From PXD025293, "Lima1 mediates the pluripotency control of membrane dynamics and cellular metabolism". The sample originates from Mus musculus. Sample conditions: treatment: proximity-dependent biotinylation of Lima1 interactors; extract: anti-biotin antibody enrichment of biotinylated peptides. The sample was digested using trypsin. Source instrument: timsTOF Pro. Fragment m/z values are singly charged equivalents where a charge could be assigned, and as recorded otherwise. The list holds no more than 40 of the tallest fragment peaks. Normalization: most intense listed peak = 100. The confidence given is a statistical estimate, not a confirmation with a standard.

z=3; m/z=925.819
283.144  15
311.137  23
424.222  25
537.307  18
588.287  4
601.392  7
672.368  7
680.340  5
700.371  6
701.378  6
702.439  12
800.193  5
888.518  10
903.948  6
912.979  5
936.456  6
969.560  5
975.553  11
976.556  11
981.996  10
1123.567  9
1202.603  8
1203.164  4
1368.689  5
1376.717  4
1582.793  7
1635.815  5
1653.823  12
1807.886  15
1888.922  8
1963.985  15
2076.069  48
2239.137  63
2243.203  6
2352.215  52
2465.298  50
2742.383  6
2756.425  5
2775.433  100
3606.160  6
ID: FYLLYIRPEGQDSAFSWTDLLIK (99%)
Modifications: none | Chemical formula: C133H195N29O36 | Calculated monoisotopic mass: 2774.4320 Da | Bond coverage: 12 of 22 | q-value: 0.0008 | Organism: Mus musculus | Measured neutral mass: 2774.435 Da | Order taken from the database: F1-Y2, P8-S13, D19-K23
Peak labels: 2775.433 [precursor]; 2239.137 [y19]; 2352.215 [y20]; 2465.298 [y21]; 2076.069 [y18]; 424.222 [b3]; 311.137 [b2]; 537.307 [b4]; 283.144 [a2]; 1653.823 [b14]; 702.439 [y6]; 976.556 [y8 isotope]; 975.553 [y8]; 888.518 [y7]; 981.996 [y17++]; 601.392 [y5]; 1582.793 [b13]; 903.948 [y16++]; 700.371 [b5]; 1635.815 [b14-H2O]; 969.560 [b7]